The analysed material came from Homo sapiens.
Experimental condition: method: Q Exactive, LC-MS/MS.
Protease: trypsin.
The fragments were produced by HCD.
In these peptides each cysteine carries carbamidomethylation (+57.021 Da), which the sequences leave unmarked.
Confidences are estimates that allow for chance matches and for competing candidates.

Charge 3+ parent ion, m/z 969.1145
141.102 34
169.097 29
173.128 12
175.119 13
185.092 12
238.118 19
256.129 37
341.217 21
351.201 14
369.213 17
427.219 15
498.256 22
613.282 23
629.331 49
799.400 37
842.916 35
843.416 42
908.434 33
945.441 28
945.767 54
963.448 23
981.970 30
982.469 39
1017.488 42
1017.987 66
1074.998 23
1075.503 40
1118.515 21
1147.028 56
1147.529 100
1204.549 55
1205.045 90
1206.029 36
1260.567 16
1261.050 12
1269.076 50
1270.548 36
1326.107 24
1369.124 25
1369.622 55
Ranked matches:
1) APSLEDGSDAFMSPQDVRGTSENLPER (near certain, 99%)
Molecular formula: C120H189N35O47S | Monoisotopic mass: 2904.3196 Da | Precursor mass error: +0.7 ppm | Share of listed intensity explained: 74% | Source protein: Large neutral amino acids transporter small subunit 3 (SLC43A1, O75387) | Measured neutral mass: 2904.322 Da | Order not fixed by the main ion series: A1-P2, S8-D9, P14-D16, V17-E26
Labelled peaks: a2+ at 141.102, b2+ at 169.097, y1+ at 175.119, internal-PS at 185.092, b3-H2O+ at 238.118, b3+ at 256.129, a4+ at 341.217, b4-H2O+ at 351.201, b4+ at 369.213, internal-PSLE at 427.219, b5+ at 498.256, b6+ at 613.282, y11++ at 629.331, y14++ at 799.400, y15++ at 842.916, y15++ 13C at 843.416, y16++ at 908.434, y17++ at 981.970, y17++ 13C at 982.469, y18++ at 1017.488, y18++ 13C at 1017.987, y20++ at 1118.515, y21++ at 1147.028, y21++ 13C at 1147.529, y22++ at 1204.549, y22++ 13C at 1205.045, y25++ at 1369.124, y25++ 13C at 1369.622